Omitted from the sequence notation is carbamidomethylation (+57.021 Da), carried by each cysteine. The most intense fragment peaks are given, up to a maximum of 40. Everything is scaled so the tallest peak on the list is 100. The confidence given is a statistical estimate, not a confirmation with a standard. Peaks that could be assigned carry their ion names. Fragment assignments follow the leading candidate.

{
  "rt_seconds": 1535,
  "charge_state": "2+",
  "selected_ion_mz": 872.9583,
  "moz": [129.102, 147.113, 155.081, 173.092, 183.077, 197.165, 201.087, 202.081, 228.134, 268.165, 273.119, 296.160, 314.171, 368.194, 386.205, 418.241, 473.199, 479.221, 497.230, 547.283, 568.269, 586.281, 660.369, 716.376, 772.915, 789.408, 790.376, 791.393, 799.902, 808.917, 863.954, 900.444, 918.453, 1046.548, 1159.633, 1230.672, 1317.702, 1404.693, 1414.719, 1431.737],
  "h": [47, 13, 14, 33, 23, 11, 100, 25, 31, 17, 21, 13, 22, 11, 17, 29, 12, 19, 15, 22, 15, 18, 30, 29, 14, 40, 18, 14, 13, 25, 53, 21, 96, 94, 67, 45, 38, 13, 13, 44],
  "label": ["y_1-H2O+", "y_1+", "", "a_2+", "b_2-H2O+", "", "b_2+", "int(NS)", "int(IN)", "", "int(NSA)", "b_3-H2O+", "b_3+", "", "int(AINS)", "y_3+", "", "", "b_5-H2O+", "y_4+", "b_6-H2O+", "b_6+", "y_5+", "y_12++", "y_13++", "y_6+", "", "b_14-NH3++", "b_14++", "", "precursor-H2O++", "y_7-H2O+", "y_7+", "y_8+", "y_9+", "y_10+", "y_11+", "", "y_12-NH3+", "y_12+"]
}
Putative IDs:
  EAINSALKEEIERDK, 99%
Precursor error: +1.0 ppm; Bond coverage: 12 of 14; Source protein: Pyruvate dehydrogenase E1 component subunit beta (EmuJ_000956200, A0A068YHS6); Residues: 36-50; Protein's organism: Echinococcus multilocularis; Order taken from the database: E1-A2, R13-D14

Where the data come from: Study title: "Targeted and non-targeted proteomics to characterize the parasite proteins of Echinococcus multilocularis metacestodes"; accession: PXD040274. Species sampled: Echinococcus multilocularis. Sample details: material: metacestode vesicle tissue; method: nanoLC C18, Q Exactive, data-dependent label-free. Digested with trypsin. Ions fragmented via HCD.